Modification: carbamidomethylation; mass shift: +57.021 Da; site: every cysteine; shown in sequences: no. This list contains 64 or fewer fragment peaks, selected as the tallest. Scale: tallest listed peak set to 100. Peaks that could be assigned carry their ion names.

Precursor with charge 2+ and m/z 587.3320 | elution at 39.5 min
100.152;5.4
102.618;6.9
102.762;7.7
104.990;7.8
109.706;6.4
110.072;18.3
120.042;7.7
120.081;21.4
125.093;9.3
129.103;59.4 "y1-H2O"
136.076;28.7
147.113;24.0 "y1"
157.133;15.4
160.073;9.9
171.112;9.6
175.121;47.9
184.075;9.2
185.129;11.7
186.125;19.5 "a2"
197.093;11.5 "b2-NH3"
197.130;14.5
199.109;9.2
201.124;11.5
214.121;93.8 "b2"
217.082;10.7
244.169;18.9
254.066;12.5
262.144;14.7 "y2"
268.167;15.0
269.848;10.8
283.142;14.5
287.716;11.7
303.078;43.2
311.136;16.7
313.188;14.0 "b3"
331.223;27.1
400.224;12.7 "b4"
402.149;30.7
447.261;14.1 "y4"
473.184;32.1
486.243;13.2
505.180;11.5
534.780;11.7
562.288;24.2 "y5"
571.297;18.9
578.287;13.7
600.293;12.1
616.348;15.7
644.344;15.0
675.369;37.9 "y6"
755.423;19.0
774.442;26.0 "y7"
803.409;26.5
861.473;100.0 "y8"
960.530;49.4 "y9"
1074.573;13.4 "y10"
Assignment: VNVSVLDGKDK (prob. 99%)
Modifications: none
Error: +8.0 ppm
Bonds covered: 9 of 10
Observed mass: 1172.649 Da
Residues whose order the peaks leave open: G8-K9

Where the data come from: Proteolytic enzyme: trypsin. The fragmentation method was HCD, and the measurements were made on Orbitrap Fusion Lumos.